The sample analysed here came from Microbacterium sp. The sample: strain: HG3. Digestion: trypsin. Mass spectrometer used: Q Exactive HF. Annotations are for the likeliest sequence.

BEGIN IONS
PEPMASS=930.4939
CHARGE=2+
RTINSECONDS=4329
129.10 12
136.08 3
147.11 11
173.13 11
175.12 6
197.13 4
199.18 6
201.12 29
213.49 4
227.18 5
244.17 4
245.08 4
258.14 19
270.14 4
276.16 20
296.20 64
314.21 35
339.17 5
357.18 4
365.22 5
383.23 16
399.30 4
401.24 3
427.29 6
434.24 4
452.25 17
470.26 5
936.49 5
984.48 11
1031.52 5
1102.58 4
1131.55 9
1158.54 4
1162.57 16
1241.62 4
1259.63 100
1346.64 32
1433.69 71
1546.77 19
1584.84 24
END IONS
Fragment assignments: 147.11 y1 +K | 276.16 y2 +E | 1162.57 y9 | 1259.63 y10 +P | 1433.69 y12 +SS | 1546.77 y13 +L | 201.12 b2 +LS | 314.21 b3 +I | 427.29 b4 +L | 1584.84 b14 | 129.10 y1-H2O | 258.14 y2-H2O | 1241.62 y10-H2O | 296.20 b3-H2O | 173.13 a2 | 399.30 a4 | 199.18 internal-IL-CO | 227.18 internal-IL | 245.08 internal-DE | 401.24 internal-SILS
Likeliest peptide: LSILSSPPELREFDEK (confident, 99%)
Chemical formula: C83H134N20O28; Theoretical neutral mass: 1858.9676 Da; Error: +3.0 ppm; Share of listed intensity explained: 75%; Bond coverage: 7 of 15; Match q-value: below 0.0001; Order taken from the database: L1-S2, P8-D14